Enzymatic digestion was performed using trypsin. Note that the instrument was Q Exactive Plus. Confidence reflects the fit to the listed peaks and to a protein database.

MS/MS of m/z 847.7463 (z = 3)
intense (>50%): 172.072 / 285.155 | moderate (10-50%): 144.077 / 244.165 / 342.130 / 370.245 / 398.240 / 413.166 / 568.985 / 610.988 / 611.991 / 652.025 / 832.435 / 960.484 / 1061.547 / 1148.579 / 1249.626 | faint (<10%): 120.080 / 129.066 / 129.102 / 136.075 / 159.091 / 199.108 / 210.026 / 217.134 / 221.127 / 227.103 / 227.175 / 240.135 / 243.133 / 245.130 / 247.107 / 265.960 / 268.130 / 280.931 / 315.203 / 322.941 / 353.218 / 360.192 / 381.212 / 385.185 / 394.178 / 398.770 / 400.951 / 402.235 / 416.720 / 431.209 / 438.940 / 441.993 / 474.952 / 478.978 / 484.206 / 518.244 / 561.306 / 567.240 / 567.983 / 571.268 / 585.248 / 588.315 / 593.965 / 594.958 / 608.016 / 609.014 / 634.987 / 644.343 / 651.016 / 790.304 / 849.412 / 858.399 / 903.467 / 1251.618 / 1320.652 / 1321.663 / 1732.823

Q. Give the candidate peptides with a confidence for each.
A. (carb)-QLIYTFPEDAATSTGAPFWSAPK (probable)

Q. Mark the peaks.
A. b2 = 285.155 | b1 = 172.072 | b3 = 398.240 | y7 = 832.435 | y2 = 244.165 | int(PED) = 342.130 | y9 = 960.484 | y11 = 1148.579 | a1 = 144.077 | int(PEDA) = 413.166 | y12 = 1249.626 | y10 = 1061.547 | a3 = 370.245 | F immonium = 120.080 | y4 = 402.235 | int(PE) = 227.103 | int(PEDAAT) = 585.248 | int(PEDAA) = 484.206 | y5 = 588.315 | y13 isotope = 1321.663 | Y immonium = 136.075 | y8 = 903.467 | y13 = 1320.652 | W immonium = 159.091 | int(FP) = 245.130 | b4 = 561.306 | y3 = 315.203 | int(GA) = 129.066 | b3-NH3 = 381.212 | y1-H2O = 129.102 | y17 = 1732.823 | b5-H2O = 644.343 | y7 2+ = 416.720 | int(FP-CO) = 217.134 | int(PFW) = 431.209 | y17-NH3 2+ = 858.399 | int(PE-CO) = 199.108 | int(LI) = 227.175 | b2-NH3 = 268.130